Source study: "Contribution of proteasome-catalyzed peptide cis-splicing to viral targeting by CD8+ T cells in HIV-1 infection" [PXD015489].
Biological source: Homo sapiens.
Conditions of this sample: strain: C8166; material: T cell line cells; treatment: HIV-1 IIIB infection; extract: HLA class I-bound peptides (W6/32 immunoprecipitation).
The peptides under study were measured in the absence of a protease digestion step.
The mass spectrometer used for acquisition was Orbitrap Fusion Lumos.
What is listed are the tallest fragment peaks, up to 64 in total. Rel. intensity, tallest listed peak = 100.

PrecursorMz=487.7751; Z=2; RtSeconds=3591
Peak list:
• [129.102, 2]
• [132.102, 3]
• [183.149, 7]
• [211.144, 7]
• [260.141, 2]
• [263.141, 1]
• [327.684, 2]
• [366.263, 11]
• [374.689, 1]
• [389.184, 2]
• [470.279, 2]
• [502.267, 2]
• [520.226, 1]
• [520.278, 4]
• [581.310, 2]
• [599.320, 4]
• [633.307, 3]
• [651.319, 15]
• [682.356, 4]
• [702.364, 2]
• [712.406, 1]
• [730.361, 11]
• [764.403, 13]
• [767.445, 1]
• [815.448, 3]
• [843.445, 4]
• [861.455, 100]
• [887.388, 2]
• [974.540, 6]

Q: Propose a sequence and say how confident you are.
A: IPLMKEML 0.99

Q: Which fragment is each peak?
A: y1 = 132.102, a2 = 183.149, b2 = 211.144, MK internal = 260.141, y2 = 263.141, MKE internal = 389.184, PLMK internal = 470.279, y4-H2O = 502.267, MKEM internal = 520.226, y4 = 520.278, PLMKE internal = 599.320, y5-H2O = 633.307, y5 = 651.319, b6 = 712.406, PLMKEM internal = 730.361, y6 = 764.403, a7 = 815.448, b7 = 843.445, y7 = 861.455, prec = 974.540

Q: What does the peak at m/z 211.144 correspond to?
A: Ion b2 is the peak at m/z 211.144: the first 2 residues (IP), charge 1+.

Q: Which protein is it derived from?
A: E3 ubiquitin-protein ligase TRIM4 (TRIM4, Q9C037), residues 295 to 302.

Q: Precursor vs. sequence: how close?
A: +1.6 ppm, based on a calculated m/z of 487.7743.

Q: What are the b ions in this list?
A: b2, b6 and b7.